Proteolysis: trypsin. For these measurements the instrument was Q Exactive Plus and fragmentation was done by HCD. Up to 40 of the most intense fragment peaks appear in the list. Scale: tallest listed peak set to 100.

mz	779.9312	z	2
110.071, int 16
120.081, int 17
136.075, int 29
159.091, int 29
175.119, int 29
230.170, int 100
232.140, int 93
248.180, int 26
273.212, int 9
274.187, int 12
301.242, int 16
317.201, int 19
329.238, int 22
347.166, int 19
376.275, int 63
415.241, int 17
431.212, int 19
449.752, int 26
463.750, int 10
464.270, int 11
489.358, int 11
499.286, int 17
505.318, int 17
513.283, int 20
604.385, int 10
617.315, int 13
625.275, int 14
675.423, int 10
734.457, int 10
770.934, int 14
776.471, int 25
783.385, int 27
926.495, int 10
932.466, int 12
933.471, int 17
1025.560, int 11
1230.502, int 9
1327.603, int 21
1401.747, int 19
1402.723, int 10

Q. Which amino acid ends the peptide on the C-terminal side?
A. Lysine [K].

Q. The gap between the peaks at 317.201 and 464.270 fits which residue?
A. The difference is 147.069, which corresponds to phenylalanine (F), residue mass 147.068.

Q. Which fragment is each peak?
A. {"120.081": "immonium F", "230.170": "whole tag", "317.201": "b1", "376.275": "y1", "464.270": "b2", "505.318": "y2", "604.385": "y3", "675.423": "y4", "776.471": "y5", "783.385": "b5"}

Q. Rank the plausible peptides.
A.
1. (+229.16)-SFGFDTAVEK(+229.16) | almost certain

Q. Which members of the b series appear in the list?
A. b1, b2 and b5.

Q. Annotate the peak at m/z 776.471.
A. m/z 776.471 is labelled y5, which refers to the last 5 residues (TAVEK), charge 1+.

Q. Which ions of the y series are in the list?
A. y1, y2, y3, y4 and y5.